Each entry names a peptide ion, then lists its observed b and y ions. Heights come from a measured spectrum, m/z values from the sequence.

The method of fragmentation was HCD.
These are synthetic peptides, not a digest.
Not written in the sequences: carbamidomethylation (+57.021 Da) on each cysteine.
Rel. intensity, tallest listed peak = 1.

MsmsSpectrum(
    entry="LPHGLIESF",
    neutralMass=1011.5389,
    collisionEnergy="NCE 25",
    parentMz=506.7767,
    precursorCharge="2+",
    mz=[899.46,847.47,802.41,760.44,631.39,518.31,495.24,424.24,405.22,382.16,380.72,348.20,253.12,166.09],
    intensity=[0.030,0.610,0.020,0.890,0.340,0.200,0.020,0.120,0.050,0.060,0.060,0.040,0.930,1.000],
    ann=["y8","b8","y7","b7","b6","b5","y4","b8²⁺","b4","y3","b7²⁺","b3","y2","y1"]
)

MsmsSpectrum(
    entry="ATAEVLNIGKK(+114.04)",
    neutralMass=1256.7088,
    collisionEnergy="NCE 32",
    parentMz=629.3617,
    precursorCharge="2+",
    mz=[1085.63,1014.59,885.55,812.45,786.48,673.40,585.32,559.36,472.24,446.27,443.28,389.25,373.17,261.16,244.13,173.09],
    intensity=[0.220,0.270,0.450,0.040,1.000,0.670,0.050,0.400,0.210,0.820,0.030,0.280,0.440,0.290,0.060,0.280],
    ann=["y9","y8","y7","b8","y6","y5","b6","y4","b5","y3","y7²⁺","y2","b4","y1","b3","b2"]
)

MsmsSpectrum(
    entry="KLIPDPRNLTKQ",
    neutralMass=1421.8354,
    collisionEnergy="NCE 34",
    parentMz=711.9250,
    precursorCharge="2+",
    mz=[1294.75,1181.66,1068.58,856.50,638.89,591.34,567.35,534.79,428.75,355.27,275.17,242.19,147.08],
    intensity=[0.010,0.030,0.200,1.000,0.020,0.060,0.060,0.070,0.080,0.260,0.040,0.080,0.140],
    ann=["y11","y10","y9","y7","b11²⁺","y10²⁺","b5","y9²⁺","y7²⁺","b3","y2","b2","y1"]
)

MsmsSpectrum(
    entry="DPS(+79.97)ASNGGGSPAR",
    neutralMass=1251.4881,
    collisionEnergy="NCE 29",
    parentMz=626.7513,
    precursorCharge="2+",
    mz=[1040.42,873.42,802.38,715.35,601.31,569.24,544.28,538.15,487.26,430.24,380.09,343.21,213.09,175.12],
    intensity=[0.150,0.450,1.000,0.720,0.730,0.530,0.280,0.110,0.180,0.090,0.180,0.310,0.270,0.100],
    ann=["y11","y10","y9","y8","y7","y12²⁺","y6","b5","y5","y4","b3","y3","b2","y1"]
)

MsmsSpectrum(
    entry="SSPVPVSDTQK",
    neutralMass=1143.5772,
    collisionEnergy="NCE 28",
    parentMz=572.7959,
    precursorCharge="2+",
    mz=[970.52,873.47,774.40,677.35,578.28,485.76,387.70,376.22,371.19,272.12,175.07],
    intensity=[0.100,0.030,1.000,0.020,0.040,0.200,0.260,0.020,0.110,0.090,0.040],
    ann=["y9","y8","y7","y6","y5","y9²⁺","y7²⁺","y3","b4","b3","b2"]
)

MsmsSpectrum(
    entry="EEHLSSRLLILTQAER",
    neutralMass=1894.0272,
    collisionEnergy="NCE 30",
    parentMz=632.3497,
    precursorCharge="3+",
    mz=[1178.65,1065.57,1056.64,952.48,943.56,883.50,830.47,818.98,750.45,717.39,693.91,650.39,646.37,604.30,589.83,533.29,509.24,503.26,476.75,420.20,396.15,375.20,359.20,302.66,259.09,175.12],
    intensity=[0.030,0.050,0.020,0.030,0.030,0.010,0.190,0.320,0.840,0.340,1.000,0.160,0.050,0.350,0.130,0.180,0.050,0.110,0.080,0.050,0.210,0.060,0.010,0.030,0.020,0.100],
    ann=["b10","b9","y9","b8","y8","y15²⁺","y7","y14²⁺","y13²⁺","y6","y12²⁺","y11²⁺","b11²⁺","y5","b10²⁺","b9²⁺","b4","y4","b8²⁺","b7²⁺","b3","y3","y6²⁺","y5²⁺","b2","y1"]
)

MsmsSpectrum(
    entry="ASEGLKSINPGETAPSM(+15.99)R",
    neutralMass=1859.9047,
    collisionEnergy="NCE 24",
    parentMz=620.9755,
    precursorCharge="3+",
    mz=[1355.68,1183.60,1054.55,961.44,900.48,864.39,851.93,807.37,787.40,786.44,702.35,678.32,673.35,642.83,592.30,586.32,577.28,538.25,527.78,506.24,499.27,481.22,458.22,450.74,409.19,404.19,339.67,289.14,288.12,253.62,175.12,159.08],
    intensity=[0.020,0.040,0.040,0.050,0.450,0.050,0.050,0.110,0.060,0.080,0.030,0.380,0.010,0.150,0.150,0.020,0.230,0.030,0.110,1.000,0.040,0.480,0.040,0.040,0.020,0.010,0.050,0.030,0.020,0.160,0.010,0.040],
    ann=["b14","b12","b11","y9","b9","y8","y16²⁺","y7","y15²⁺","b8","y13²⁺","y6","b7","b13²⁺","b12²⁺","b6","y5","y10²⁺","b11²⁺","y4","b10²⁺","y9²⁺","b5","b9²⁺","y3","y7²⁺","y6²⁺","y5²⁺","b3","y4²⁺","y1","b2"]
)

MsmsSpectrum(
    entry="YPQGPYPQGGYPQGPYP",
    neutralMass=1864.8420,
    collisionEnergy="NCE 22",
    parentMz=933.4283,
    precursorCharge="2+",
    mz=[1490.67,1433.65,1305.59,1208.54,1160.54,1045.47,931.43,706.32,658.32,543.26,433.21,376.19,261.12,116.07],
    intensity=[0.160,0.320,0.030,1.000,0.110,0.070,0.080,0.170,0.670,0.240,0.250,0.130,0.090,0.060],
    ann=["b14","b13","b12","b11","y11","b10","b8","b6","y6","b5","y4","y3","b2","y1"]
)

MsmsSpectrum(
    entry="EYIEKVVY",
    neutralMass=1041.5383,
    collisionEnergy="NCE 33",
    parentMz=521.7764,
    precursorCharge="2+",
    mz=[861.47,762.40,750.44,663.33,637.36,535.24,508.31,406.20,380.22,375.72,293.11,281.15,182.08],
    intensity=[0.060,0.150,0.120,0.020,0.240,0.020,0.130,0.020,0.050,0.050,0.190,0.100,1.000],
    ann=["b7","b6","y6","b5","y5","b4","y4","b3","y3","y6²⁺","b2","y2","y1"]
)

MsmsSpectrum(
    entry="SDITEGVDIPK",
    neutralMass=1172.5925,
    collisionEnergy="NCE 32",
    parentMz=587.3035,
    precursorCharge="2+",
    mz=[971.54,858.46,817.36,757.41,702.33,628.37,603.26,571.34,546.24,472.28,429.73,417.20,357.25,316.15,244.17,203.07,147.11],
    intensity=[0.090,0.700,0.020,0.350,0.020,0.420,0.030,0.040,0.020,0.120,0.030,0.150,0.140,0.170,1.000,0.320,0.270],
    ann=["y9","y8","b8","y7","b7","y6","b6","y5","b5","y4","y8²⁺","b4","y3","b3","y2","b2","y1"]
)

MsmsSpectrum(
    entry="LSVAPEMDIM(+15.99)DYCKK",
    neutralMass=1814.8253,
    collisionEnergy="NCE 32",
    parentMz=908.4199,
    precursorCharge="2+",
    mz=[1615.72,1516.65,1445.61,1381.60,1348.56,1219.52,1088.48,973.45,860.36,851.88,808.36,758.83,723.31,713.33,674.78,610.26,598.30,435.24,371.23,300.19,275.21,201.12,147.11],
    intensity=[0.026,0.115,0.846,0.628,0.103,0.167,0.167,0.167,0.128,0.038,0.026,0.449,1.000,0.115,0.064,0.077,0.205,0.115,0.192,0.385,0.064,0.295,0.077],
    ann=["y13","y12","y11","b12","y10","y9","y8","y7","y6","y14²⁺","y13²⁺","y12²⁺","y11²⁺","y5","y10²⁺","y9²⁺","y4","y3","b4","b3","y2","b2","y1"]
)

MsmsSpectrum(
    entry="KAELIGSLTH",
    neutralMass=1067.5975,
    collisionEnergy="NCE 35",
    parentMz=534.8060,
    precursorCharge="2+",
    mz=[940.51,913.54,869.47,812.49,740.43,699.40,627.35,612.37,555.35,514.26,442.27,370.21,329.18,314.18,257.12,200.14,156.08],
    intensity=[0.090,0.030,0.080,0.040,0.080,0.040,0.140,0.020,0.060,0.240,0.080,0.050,0.070,0.070,0.290,0.080,1.000],
    ann=["y9","b9","y8","b8","y7","b7","y6","b6","b5","y5","b4","y3","b3","y6²⁺","y2","b2","y1"]
)

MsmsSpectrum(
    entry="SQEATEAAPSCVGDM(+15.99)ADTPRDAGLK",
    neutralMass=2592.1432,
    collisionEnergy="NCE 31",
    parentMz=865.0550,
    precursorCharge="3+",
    mz=[1805.82,1461.70,1362.63,1305.61,1125.01,1089.49,1043.55,1038.97,974.45,972.51,938.93,903.41,857.48,854.89,811.37,788.34,731.35,717.30,681.82,646.27,517.23,429.25,416.18,388.26,345.14,317.22,216.10,147.11],
    intensity=[0.070,0.040,0.200,0.050,0.050,0.160,0.100,0.080,0.140,0.060,0.320,1.000,0.350,0.060,0.060,0.030,0.060,0.050,0.040,0.030,0.040,0.030,0.100,0.210,0.320,0.070,0.670,0.040],
    ann=["y17","y14","y13","y12","y22²⁺","y21²⁺","y10","y20²⁺","y19²⁺","y9","y18²⁺","y17²⁺","y8","y16²⁺","y15²⁺","b8","y14²⁺","b7","y13²⁺","b6","b5","y8²⁺","b4","y4","b3","y3","b2","y1"]
)